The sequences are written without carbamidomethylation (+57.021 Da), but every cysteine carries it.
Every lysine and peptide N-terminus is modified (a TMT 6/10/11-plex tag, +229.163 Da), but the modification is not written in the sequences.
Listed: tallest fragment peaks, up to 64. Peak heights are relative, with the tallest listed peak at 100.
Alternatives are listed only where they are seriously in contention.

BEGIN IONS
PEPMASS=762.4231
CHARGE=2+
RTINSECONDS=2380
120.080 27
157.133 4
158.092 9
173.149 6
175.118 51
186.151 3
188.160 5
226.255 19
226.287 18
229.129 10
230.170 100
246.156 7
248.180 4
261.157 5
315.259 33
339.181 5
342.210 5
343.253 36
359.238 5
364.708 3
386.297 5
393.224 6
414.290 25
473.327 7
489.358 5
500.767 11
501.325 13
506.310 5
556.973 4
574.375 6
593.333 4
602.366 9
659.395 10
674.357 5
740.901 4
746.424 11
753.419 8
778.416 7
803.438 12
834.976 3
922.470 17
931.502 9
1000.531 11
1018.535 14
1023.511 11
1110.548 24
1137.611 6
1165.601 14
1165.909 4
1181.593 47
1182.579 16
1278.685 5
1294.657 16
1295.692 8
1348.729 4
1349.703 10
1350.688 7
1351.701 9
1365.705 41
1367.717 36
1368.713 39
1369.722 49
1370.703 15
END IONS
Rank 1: LASTGSGQSFLAR
Confidence in the match: 0.99
Modified residues: only the fixed ones
Molecular formula: C63[13C]4H111N18[15N]O21
Theoretical neutral mass: 1522.8306 Da
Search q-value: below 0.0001
Protein match: Protein Hook homolog 3 (HOOK3, Q86VS8)
Position in protein: 685-697
Organism: Homo sapiens
Precursor neutral mass: 1522.832 Da
Residues whose order the peaks leave open: none
What each peak is: 175.118 = y1, 246.156 = y2, 359.238 = y3, 506.310 = y4, 593.333 = y5, 778.416 = y7, 922.470 = y9, 1023.511 = y10, 1110.548 = y11, 1181.593 = y12, 343.253 = b1, 414.290 = b2, 501.325 = b3, 602.366 = b4, 659.395 = b5, 746.424 = b6, 803.438 = b7, 931.502 = b8, 1018.535 = b9, 1165.601 = b10, 1278.685 = b11, 1349.703 = b12, 158.092 = y1-17, 229.129 = y2-17, 342.210 = y3-17, 1000.531 = b9-18, 315.259 = a1, 386.297 = a2, 473.327 = a3, 574.375 = a4, 1137.611 = a10, 753.419 = p-18(2+), 261.157 = internal FL, 120.080 = imm F, 230.170 = whole tag

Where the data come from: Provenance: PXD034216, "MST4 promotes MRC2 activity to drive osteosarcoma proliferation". In terms of species, the sample is from Homo sapiens. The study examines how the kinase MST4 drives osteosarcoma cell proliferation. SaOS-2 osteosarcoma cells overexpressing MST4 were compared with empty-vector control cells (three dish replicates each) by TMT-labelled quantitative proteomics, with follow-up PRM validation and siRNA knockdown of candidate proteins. The sample: strain: SaOS-2; material: osteosarcoma cells; tmt mix: MST4 overexpression and empty vector control, three replicates each. The peptides result from digestion with trypsin. Instrument: Orbitrap Fusion; fragmentation: HCD.